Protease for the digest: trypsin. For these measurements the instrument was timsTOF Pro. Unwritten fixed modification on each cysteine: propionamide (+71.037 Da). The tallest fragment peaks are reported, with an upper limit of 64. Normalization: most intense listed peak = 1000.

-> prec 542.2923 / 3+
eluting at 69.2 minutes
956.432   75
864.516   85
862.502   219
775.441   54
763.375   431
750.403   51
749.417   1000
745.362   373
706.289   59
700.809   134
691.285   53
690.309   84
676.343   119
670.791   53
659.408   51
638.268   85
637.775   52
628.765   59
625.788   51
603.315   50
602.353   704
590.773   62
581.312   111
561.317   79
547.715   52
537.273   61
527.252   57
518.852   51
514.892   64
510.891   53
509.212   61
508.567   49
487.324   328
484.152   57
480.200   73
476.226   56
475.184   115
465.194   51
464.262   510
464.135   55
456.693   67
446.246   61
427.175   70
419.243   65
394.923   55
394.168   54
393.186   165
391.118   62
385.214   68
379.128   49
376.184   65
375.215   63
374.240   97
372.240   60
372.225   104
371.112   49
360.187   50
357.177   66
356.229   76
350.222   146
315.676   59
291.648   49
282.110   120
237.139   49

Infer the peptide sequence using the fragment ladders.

Precursor m/z = 542.2923, charge = 3+, neutral mass = 1623.855 Da.

Take water plus a proton (19.018) as the start and read the y series from the C-terminus:
y(n) 374.240: +355.222 = a gap that this step does not resolve
y(n) 487.324: +113.084 = L/I
y(n) 602.353: +115.029 = D
y(n) 749.417: +147.064 = F
y(n) 862.502: +113.085 = L/I
Going from the last y ion to the whole peptide (MH+): 762.36 = a gap that this step does not resolve

b ladder (N-terminus first), start = proton (1.007):
b2 237.139: +236.132 = a gap (could be H + V, in either order)
b3 350.222: +113.083 = L/I
b4 464.262: +114.040 = N
b5 561.317: +97.055 = P
b6 676.343: +115.026 = a gap consistent with D
b7 763.375: +87.032 = S

Result: (236.132 Da)LNP(115.026 Da)SLFDL(355.222 Da), incomplete where a mass is shown. Leu and Ile weigh the same, so both are written L.

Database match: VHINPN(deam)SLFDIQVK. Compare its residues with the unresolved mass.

Gap 236.132 -> VH (236.127)
Gap 115.026 -> N(deam) (115.027)
Gap 355.222 -> QVK (355.222)
Calculated mass 1623.862 Da; observed 1623.855 Da.

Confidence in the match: near certain, 98%
Assigned peaks:
237.139 b2
350.222 b3
356.229 y3-H2O
357.177 int. DIQ
374.240 y3
375.215 y6 2+
446.246 b4-H2O
464.262 b4
487.324 y4
561.317 b5
581.312 y10 2+
602.353 y5
676.343 b6
745.362 b7-H2O
749.417 y6
763.375 b7
862.502 y7